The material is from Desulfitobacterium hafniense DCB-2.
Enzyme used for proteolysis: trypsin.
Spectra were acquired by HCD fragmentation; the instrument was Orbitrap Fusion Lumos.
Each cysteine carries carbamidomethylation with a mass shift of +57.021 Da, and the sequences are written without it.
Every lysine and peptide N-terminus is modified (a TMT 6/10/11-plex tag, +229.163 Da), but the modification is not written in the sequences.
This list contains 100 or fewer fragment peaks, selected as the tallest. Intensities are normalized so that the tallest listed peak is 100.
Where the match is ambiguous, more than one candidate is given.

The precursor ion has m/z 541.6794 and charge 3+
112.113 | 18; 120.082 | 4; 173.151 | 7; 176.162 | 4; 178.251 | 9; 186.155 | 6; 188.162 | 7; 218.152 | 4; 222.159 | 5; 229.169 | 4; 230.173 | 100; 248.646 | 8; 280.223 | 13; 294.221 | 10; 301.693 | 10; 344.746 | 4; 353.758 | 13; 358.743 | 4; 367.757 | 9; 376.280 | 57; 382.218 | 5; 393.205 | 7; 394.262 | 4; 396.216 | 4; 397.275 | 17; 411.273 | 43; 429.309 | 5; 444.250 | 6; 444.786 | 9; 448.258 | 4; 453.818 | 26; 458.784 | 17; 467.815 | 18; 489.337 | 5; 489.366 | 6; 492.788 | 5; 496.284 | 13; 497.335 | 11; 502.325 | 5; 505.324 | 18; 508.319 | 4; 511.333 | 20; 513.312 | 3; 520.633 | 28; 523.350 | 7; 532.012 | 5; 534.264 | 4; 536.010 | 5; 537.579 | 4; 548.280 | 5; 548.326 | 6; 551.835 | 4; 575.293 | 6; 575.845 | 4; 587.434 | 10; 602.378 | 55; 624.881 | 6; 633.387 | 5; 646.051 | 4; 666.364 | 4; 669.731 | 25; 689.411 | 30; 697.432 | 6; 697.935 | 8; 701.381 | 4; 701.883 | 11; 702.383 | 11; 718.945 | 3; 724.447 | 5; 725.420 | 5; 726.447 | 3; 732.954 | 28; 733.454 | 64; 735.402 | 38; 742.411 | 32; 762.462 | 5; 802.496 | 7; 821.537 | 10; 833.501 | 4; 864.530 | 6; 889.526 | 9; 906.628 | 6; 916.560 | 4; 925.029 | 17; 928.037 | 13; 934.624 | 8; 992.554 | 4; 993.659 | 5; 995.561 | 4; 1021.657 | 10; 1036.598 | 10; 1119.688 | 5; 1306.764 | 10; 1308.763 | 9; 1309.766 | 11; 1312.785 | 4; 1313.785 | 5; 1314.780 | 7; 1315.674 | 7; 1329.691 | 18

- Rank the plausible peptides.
  KFSLSPEK (99%)

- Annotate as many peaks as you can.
  * 120.082 = immonium F
* 230.173 = tag ion
* 294.221 = b1²⁺
* 301.693 = y3²⁺
* 367.757 = b2²⁺
* 376.280 = y1
* 411.273 = b3²⁺
* 467.815 = b4²⁺
* 502.325 = b5-H2O²⁺
* 505.324 = y2
* 511.333 = b5²⁺
* 536.010 = p-NH3³⁺
* 587.434 = b1
* 602.378 = y3
* 689.411 = y4
* 802.496 = y5
* 821.537 = b3
* 889.526 = y6
* 906.628 = a4
* 934.624 = b4
* 993.659 = a5
* 1021.657 = b5
* 1036.598 = y7

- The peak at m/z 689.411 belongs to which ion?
  The ion y4 accounts for m/z 689.411: the last 4 residues (SPEK), charge 1+.

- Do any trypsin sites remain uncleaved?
  1, on the C-terminal side of K1.